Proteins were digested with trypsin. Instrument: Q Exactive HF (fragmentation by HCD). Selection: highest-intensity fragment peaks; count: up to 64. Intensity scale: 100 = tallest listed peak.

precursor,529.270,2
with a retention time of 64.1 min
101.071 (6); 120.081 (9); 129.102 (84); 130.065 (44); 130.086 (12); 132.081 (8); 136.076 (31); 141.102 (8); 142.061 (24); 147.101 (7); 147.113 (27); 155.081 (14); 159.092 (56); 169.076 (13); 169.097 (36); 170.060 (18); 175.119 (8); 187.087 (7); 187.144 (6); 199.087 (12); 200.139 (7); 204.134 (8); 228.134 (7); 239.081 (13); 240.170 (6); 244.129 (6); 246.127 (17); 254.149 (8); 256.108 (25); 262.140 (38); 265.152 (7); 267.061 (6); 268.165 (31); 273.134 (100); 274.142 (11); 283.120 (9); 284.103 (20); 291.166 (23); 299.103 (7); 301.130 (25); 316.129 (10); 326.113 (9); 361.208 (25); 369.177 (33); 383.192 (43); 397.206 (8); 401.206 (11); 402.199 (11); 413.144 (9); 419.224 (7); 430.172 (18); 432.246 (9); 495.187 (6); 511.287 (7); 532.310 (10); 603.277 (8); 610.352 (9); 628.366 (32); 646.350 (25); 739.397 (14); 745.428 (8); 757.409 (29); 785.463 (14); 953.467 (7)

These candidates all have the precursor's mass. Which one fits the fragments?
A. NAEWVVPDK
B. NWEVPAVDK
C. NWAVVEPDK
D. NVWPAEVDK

It is B, NWEVPAVDK. Count the b and y ions that match: 2 for A, 9 for B, 4 for C and 3 for D.

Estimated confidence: secure, 99%
Peak annotations:
| m/z | ion |
|---|---|
| 273.13 | a2 |
| 129.10 | y1-18 |
| 159.09 | W immonium |
| 383.19 | internal PAVD |
| 262.14 | y2 |
| 628.37 | y6 |
| 268.17 | internal VPA |
| 757.41 | y7 |
| 147.11 | y1 |
| 361.21 | y3 |
| 301.13 | b2 |
| 284.10 | b2-17 |
| 430.17 | b3 |
| 739.40 | y7-18 |
| 130.09 | y1-17 |
| 283.12 | b2-18 |
| 432.25 | y4 |
| 610.35 | y6-18 |
| 413.14 | b3-17 |
| 397.21 | internal EVPA |
| 511.29 | y5-18 |
| 265.15 | y5^2 |
| 244.13 | y2-18 |